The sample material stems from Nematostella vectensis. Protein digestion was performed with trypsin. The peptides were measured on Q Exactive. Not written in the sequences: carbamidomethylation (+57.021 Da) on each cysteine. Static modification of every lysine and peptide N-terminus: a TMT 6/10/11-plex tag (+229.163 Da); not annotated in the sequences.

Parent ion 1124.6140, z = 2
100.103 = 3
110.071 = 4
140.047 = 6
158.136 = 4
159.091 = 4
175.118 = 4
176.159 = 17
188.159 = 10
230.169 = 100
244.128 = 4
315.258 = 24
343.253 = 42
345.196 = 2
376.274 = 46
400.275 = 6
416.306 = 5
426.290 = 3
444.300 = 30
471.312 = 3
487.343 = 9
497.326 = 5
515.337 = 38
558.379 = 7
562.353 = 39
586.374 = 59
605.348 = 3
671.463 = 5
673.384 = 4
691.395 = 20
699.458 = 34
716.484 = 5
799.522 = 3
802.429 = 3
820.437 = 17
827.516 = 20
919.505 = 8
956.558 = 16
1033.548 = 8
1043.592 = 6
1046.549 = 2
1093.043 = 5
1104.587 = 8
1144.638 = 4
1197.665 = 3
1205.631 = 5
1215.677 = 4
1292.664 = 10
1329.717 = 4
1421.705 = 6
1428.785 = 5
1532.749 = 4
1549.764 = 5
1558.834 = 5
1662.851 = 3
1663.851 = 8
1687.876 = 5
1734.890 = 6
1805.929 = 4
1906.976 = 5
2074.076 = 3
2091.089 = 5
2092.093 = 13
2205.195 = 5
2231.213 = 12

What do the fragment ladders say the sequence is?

Precursor m/z 1124.6140 at 2+ works out to 2247.213 Da neutral mass.

Start at 19.018 (water plus a proton) and follow the y series from the C-terminus:
y1 376.274: +357.256 = K(+229.16)
y2 562.353: +186.079 = W
y3 691.395: +129.042 = E
y4 820.437: +129.042 = E
y5 919.505: +99.068 = V
y6 1033.548: +114.043 = N
y7 1104.587: +71.039 = A
y8 1205.631: +101.044 = T
y9 1292.664: +87.033 = S
y10 1421.705: +129.041 = E
y11 1549.764: +128.059 = Q
y12 1662.851: +113.087 = L/I
MH+ exceeds the last y ion by 585.37, corresponding to a gap, not read here

With a proton (1.007) as the starting point, the b ladder from the N-terminus reads:
b1 343.253: +342.246 = L/I with the terminal +229.16
b2 444.300: +101.047 = T
b3 515.337: +71.037 = A
b4 586.374: +71.037 = A
b5 699.458: +113.084 = L/I
b6 827.516: +128.058 = Q
b7 956.558: +129.042 = E
b8 1043.592: +87.034 = S
b9 1144.638: +101.046 = T
b10 1215.677: +71.039 = A
b11 1329.717: +114.040 = N
b12 1428.785: +99.068 = V

Matched to LTAALQESTANVEEWK, 2247.215 Da calc. Telling L from I takes more than these masses.

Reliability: very high, 99%
Fragment assignments: {"imm W": 159.091, "intact tag": 230.169, "int(TAA)": 244.128, "a1": 315.258, "b1": 343.253, "y1": 376.274, "a2": 416.306, "b2-H2O": 426.290, "b2": 444.300, "a3": 487.343, "b3-H2O": 497.326, "b3": 515.337, "a4": 558.379, "y2": 562.353, "b4": 586.374, "a5": 671.463, "y3-H2O": 673.384, "y3": 691.395, "b5": 699.458, "a6": 799.522, "y4-H2O": 802.429, "y4": 820.437, "b6": 827.516, "y5": 919.505, "b7": 956.558, "y6": 1033.548, "b8": 1043.592, "y7": 1104.587, "b9": 1144.638, "b10-H2O": 1197.665, "y8": 1205.631, "b10": 1215.677, "y9": 1292.664, "b11": 1329.717, "y10": 1421.705, "b12": 1428.785, "y11-NH3": 1532.749, "y11": 1549.764, "y12": 1662.851}